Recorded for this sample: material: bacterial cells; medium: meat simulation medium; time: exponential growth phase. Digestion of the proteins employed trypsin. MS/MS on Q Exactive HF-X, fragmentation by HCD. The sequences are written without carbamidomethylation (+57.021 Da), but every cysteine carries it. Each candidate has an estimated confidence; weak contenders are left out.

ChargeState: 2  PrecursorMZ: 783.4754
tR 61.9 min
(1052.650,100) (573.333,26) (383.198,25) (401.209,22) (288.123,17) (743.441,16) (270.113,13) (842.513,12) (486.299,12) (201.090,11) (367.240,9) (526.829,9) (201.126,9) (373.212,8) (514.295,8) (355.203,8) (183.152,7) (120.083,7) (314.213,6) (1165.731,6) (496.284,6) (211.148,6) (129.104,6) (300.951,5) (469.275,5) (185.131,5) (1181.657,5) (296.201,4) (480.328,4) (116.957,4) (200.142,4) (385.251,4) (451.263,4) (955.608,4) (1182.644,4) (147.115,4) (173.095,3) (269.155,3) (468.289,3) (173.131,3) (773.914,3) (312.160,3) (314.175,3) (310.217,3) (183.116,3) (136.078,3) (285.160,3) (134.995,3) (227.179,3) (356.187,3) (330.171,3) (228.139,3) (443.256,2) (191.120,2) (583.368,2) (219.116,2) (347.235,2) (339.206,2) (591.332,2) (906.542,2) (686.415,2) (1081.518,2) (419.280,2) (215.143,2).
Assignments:
- 129.104: y1-H2O
- 147.115: y1
- 173.095: a2
- 173.131: SL-CO internal
- 183.116: SL-H2O internal
- 183.152: LP-CO internal
- 201.090: b2
- 201.126: SL internal
- 211.148: LP internal
- 227.179: LL internal
- 270.113: b3-H2O
- 288.123: b3
- 296.201: SLL-H2O internal
- 310.217: PIV internal
- 312.160: ESL-H2O internal
- 314.213: SLL internal
- 330.171: ESL internal
- 347.235: y3
- 367.240: PIVG internal
- 373.212: a4
- 383.198: b4-H2O
- 401.209: b4
- 443.256: ESLL internal
- 480.328: PIVGL internal
- 486.299: a5
- 496.284: b5-H2O
- 514.295: b5
- 526.829: y10++
- 573.333: y5
- 583.368: y11++
- 686.415: y6
- 743.441: y7
- 842.513: y8
- 1052.650: y10
- 1165.731: y11
Match: AESLLPIVGLPESIK
Chance of being right: 99%
Elemental formula: C72H124N16O22
Theoretical neutral mass: 1564.9076 Da
Cleavages seen: 10 of 14
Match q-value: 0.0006
Source protein: Energy-coupling factor transporter ATP-binding protein EcfA2 (ecfAB, A0A1D2KUS5)
Residues: 125-139
Order not shown by the fragments: A1-E2, P6-I7, P11-E12, S13-I14